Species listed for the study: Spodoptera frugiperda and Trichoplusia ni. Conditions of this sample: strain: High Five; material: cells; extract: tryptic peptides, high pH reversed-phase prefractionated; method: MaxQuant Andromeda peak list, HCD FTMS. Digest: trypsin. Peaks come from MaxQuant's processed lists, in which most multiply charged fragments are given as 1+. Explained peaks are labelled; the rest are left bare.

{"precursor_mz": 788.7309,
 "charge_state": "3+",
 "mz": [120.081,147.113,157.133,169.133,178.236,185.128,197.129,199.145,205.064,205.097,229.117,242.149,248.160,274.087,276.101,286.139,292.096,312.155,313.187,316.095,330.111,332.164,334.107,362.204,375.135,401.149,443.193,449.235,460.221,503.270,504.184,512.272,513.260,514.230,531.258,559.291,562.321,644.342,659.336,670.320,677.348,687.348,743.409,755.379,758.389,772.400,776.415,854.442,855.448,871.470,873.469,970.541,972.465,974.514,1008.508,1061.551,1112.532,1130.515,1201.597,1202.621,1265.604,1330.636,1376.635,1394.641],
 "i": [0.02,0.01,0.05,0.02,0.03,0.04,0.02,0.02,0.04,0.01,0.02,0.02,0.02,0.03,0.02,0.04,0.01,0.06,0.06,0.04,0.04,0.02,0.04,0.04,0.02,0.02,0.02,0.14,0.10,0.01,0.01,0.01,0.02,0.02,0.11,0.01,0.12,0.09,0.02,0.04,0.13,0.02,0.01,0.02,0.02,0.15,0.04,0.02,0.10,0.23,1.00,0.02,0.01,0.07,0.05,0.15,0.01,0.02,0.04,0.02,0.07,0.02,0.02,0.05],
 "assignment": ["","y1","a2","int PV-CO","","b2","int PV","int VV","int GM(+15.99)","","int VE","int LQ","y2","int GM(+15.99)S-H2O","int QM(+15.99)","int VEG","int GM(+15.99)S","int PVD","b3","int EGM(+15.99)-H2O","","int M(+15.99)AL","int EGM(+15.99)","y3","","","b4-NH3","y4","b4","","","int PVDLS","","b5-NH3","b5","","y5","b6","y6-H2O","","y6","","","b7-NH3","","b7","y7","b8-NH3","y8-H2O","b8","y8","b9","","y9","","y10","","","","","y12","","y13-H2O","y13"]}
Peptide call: ALQM(+15.99)ALQVVEGM(+15.99)STPVDLSNTK (99%)
Molecular formula: C99H170N26O36S2
Theoretical neutral mass: 2363.1712 Da
Error: -0.2 ppm
Share of listed intensity explained: 88%
Species: Trichoplusia ni
Measured neutral mass: 2363.171 Da
Stretches of unproven order: A1-L2, G11-M12